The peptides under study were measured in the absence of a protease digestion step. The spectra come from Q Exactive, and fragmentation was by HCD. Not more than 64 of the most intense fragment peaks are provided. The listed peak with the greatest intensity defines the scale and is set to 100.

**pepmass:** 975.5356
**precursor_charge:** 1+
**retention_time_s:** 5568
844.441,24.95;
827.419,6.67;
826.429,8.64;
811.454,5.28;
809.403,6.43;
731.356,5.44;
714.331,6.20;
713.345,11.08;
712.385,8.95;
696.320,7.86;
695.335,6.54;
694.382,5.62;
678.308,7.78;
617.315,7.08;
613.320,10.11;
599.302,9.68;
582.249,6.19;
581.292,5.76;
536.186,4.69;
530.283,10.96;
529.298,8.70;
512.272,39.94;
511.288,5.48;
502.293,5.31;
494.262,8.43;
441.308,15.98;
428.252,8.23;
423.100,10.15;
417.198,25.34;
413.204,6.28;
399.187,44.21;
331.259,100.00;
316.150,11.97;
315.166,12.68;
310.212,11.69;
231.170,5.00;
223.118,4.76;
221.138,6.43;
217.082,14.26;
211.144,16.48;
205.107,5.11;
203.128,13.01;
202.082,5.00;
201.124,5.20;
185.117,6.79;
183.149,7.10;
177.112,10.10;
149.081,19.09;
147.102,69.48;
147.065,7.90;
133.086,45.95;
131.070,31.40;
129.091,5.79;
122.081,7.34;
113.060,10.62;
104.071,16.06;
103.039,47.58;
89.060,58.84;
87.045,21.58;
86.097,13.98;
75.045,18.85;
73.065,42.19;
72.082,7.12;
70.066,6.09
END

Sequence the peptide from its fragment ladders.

Given a precursor m/z of 975.5356 and a charge of 1+, the neutral mass equals 974.528 Da.

b ions, from the N-terminus, starting at a proton (1.007):
b2 217.082: +216.075 = a gap (could be C + L/I, or D + T, or E + S, in either order)
b3 316.150: +99.068 = V
b4 417.198: +101.048 = T
b5 530.283: +113.085 = L/I
b6 617.315: +87.032 = S
b7 731.356: +114.041 = N
b8 844.441: +113.085 = L/I
The gap from the last b ion to the whole peptide (MH+, less water) is 113.08, which corresponds to L/I

Reading, N- to C-terminus: {216.075}VTLSNLL (unresolved stretches are given as masses). Any L could be I.

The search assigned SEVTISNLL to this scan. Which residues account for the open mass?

Gap 216.075 -> SE (216.075)
Calculated mass 974.528 Da; observed 974.528 Da.

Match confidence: 98%
Annotated peaks: V immonium 72.082; L/I immonium 86.097; b2 217.082; ISN internal 315.166; b3 316.150; b4-H2O 399.187; b4 417.198; y4-H2O 428.252; b5-H2O 512.272; b5 530.283; b6-H2O 599.302; b6 617.315; b7-H2O 713.345; b7-NH3 714.331; b7 731.356; b8-H2O 826.429; b8-NH3 827.419; b8 844.441